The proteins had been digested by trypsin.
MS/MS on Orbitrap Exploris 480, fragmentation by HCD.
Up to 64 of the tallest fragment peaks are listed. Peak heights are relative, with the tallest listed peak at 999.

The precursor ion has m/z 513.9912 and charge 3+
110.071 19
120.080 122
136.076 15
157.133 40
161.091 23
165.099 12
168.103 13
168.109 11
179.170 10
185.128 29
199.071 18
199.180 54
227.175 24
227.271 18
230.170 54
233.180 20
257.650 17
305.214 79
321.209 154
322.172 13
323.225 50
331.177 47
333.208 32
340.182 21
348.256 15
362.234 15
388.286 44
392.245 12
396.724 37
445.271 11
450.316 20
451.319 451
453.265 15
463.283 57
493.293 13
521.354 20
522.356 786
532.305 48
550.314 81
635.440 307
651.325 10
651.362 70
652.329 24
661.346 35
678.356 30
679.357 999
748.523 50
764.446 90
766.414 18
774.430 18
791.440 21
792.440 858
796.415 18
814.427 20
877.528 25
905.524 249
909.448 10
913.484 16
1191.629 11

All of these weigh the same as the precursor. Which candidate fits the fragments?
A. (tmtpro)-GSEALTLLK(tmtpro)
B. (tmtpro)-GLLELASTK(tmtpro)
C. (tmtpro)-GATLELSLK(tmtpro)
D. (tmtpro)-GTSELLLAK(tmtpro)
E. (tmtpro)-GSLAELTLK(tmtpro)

D ((tmtpro)-GTSELLLAK(tmtpro)). Matching b and y ions: 2 for A, 2 for B, 2 for C, 10 for D and 2 for E.

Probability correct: 99%
Interpreted peaks:
157.133,internal-LA-CO
185.128,internal-LA
199.180,internal-LL-CO
227.175,internal-LL
305.214,whole tag
362.234,b1
445.271,b2-H2O
451.319,y1
463.283,b2
522.356,y2
532.305,b3-H2O
550.314,b3
635.440,y3
651.362,a4
661.346,b4-H2O
679.357,b4
748.523,y4
764.446,a5
774.430,b5-H2O
792.440,b5
877.528,a6
905.524,b6